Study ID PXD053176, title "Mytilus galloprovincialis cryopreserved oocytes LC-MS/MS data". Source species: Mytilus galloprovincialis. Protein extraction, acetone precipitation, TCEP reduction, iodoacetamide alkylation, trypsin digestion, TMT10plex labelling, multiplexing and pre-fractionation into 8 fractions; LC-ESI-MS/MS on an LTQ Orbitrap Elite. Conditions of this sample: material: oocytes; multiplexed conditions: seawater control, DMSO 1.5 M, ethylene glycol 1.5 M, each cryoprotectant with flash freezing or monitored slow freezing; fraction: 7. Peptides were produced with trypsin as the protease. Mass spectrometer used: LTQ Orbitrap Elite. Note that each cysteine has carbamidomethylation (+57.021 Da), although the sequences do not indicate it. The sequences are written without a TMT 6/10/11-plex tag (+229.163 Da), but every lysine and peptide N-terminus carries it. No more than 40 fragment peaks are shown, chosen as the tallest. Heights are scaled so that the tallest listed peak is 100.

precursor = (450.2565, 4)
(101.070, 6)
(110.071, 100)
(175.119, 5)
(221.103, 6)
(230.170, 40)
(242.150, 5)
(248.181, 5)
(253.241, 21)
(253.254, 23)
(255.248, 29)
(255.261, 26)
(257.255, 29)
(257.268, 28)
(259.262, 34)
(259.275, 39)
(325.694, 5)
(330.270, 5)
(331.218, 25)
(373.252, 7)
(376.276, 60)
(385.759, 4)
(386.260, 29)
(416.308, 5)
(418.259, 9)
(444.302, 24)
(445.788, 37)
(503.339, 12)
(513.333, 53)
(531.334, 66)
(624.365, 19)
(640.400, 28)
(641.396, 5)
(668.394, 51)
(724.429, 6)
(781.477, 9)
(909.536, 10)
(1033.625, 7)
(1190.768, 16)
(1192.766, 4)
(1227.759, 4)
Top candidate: TLSHLQTM[+15.9949]QHK (probable)
Mods: oxidation on M8
Chemical formula: C72[13C]8H134N20[15N]2O22S
Calculated monoisotopic mass: 1796.9973 Da
Error: -0.2 ppm
Cleavages seen: 9 of 10
Observed mass: 1796.997 Da
Residues the ladder does not order: T7-M8
Marked peaks:
(101.070, 6) <imm. Q>
(110.071, 100) <imm. H>
(175.119, 5) <none>
(221.103, 6) <none>
(230.170, 40) <intact tag>
(242.150, 5) <int. LQ>
(248.181, 5) <none>
(253.241, 21) <none>
(253.254, 23) <none>
(255.248, 29) <none>
(255.261, 26) <none>
(257.255, 29) <none>
(257.268, 28) <none>
(259.262, 34) <none>
(259.275, 39) <none>
(325.694, 5) <b_4-H2O++>
(330.270, 5) <none>
(331.218, 25) <b_1>
(373.252, 7) <none>
(376.276, 60) <y_1>
(385.759, 4) <none>
(386.260, 29) <none>
(416.308, 5) <a_2>
(418.259, 9) <none>
(444.302, 24) <b_2>
(445.788, 37) <none>
(503.339, 12) <a_3>
(513.333, 53) <y_2>
(531.334, 66) <b_3>
(624.365, 19) <y_3-NH3>
(640.400, 28) <a_4>
(641.396, 5) <y_3>
(668.394, 51) <b_4>
(724.429, 6) <y_4-CH4SO>
(781.477, 9) <b_5>
(909.536, 10) <b_6>
(1033.625, 7) <none>
(1190.768, 16) <none>
(1192.766, 4) <none>
(1227.759, 4) <none>